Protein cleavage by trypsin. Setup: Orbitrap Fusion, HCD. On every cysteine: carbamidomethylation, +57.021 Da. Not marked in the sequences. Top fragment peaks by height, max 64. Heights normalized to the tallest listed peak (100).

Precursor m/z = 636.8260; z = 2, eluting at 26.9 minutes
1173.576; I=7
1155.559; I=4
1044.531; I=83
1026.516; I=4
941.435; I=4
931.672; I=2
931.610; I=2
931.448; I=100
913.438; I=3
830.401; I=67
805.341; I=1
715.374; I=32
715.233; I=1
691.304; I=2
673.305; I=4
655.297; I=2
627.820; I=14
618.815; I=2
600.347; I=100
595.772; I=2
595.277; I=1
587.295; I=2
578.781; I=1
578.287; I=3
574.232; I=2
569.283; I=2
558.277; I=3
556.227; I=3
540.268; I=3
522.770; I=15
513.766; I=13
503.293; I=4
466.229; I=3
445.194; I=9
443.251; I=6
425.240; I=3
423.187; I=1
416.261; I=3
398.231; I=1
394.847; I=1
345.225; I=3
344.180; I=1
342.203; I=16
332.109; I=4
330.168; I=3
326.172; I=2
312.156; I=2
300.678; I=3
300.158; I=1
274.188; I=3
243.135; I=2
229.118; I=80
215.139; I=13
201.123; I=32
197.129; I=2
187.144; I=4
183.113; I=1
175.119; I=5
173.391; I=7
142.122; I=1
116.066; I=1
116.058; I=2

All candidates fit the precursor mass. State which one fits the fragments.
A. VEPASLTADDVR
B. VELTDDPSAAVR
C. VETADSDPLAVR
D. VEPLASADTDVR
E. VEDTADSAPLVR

Answer: B
Count of matched b and y ions: 8 for A, 20 for B, 9 for C, 8 for D and 8 for E.

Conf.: near certain
Fragment assignments: 175.12 y1, 187.14 internal LT-CO, 197.13 internal LT-H2O, 201.12 a2, 215.14 internal LT, 229.12 b2, 243.14 internal EL, 274.19 y2, 300.68 y6²⁺, 312.16 internal LTD-H2O, 326.17 internal ELT-H2O, 330.17 internal LTD, 332.11 internal TDD, 342.20 b3, 344.18 internal ELT, 345.23 y3, 416.26 y4, 425.24 b4-H2O, 443.25 b4, 445.19 internal LTDD, 466.23 y9²⁺, 503.29 y5, 513.77 y10-H2O²⁺, 522.77 y10²⁺, 540.27 b5-H2O, 558.28 b5, 578.29 y11-H2O²⁺, 578.78 y11-NH3²⁺, 587.30 y11²⁺, 600.35 y6, 627.82 p-H2O²⁺, 655.30 b6-H2O, 673.31 b6, 715.37 y7, 830.40 y8, 913.44 y9-H2O, 931.45 y9, 1026.52 y10-H2O, 1044.53 y10, 1155.56 y11-H2O, 1173.58 y11